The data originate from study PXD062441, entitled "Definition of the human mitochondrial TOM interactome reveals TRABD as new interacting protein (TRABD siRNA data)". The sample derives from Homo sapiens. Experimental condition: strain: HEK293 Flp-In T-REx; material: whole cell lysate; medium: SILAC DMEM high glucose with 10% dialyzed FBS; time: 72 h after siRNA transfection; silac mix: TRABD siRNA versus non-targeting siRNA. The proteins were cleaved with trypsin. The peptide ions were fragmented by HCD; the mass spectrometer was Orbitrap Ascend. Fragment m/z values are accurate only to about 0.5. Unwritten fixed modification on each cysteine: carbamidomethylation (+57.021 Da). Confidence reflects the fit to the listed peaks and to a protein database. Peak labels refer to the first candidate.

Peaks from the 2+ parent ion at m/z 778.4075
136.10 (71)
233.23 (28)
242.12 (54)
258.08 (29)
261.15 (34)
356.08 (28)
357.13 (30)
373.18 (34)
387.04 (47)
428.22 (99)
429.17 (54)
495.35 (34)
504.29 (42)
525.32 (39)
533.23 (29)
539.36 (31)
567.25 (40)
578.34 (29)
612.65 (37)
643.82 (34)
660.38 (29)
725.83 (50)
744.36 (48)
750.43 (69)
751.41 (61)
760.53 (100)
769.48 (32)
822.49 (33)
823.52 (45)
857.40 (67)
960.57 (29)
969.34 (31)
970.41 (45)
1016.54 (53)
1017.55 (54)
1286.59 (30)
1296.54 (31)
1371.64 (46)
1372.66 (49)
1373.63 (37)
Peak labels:
m/z 357.13: y3
m/z 744.36: y6
m/z 857.40: y7
m/z 970.41: y8
m/z 1286.59: y11
m/z 643.82: y11^2
m/z 1371.64: b13
m/z 242.12: y2 or a3
m/z 769.48: precursor-H2O^2
m/z 136.10: imm. Y
m/z 1372.66: b13 M+1
Suggested sequence: LGVTNTIISHYDGR(+10.01)
Estimated confidence: confident, 99%
Theoretical neutral mass: 1554.8030 Da
Cleavages seen: 6 of 13
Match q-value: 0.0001
Taxon: Homo sapiens
Neutral mass: 1554.800 Da
Order not shown by the fragments: L1-V3, T4-T6, S9-Y11, D12-G13